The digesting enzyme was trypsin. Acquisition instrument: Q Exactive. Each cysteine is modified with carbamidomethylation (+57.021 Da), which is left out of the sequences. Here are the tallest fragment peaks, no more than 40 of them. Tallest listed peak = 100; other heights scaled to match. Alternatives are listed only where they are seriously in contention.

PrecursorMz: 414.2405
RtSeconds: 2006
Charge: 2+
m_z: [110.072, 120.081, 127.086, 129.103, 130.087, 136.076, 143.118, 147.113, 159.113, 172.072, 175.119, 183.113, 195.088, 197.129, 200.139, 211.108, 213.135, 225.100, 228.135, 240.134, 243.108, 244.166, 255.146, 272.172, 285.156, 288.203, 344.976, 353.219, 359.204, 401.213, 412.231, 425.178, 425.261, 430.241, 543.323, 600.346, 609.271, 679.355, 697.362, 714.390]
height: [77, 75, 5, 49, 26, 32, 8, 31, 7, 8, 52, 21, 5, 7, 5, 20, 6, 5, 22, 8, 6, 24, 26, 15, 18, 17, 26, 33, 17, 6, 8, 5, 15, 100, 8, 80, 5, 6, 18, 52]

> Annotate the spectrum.
175.119: y1 +R; 272.172: y2 +P; 359.204: y3 +S; 430.241: y4 +A; 543.323: y5 +L; 600.346: y6 +G; 714.390: y7 +N; 228.135: b2 +LN; 285.156: b3 +G; 255.146: y2-NH3; 412.231: y4-H2O; 697.362: y7-NH3; 211.108: b2-NH3; 200.139: a2; 172.072: int NG

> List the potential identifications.
LNGLASPR (prob. 0.99)

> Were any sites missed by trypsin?
No.

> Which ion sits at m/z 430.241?
m/z 430.241, ion y4, the last 4 residues (ASPR), charge 1+.

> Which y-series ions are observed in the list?
y1, y2, y3, y4, y5, y6 and y7.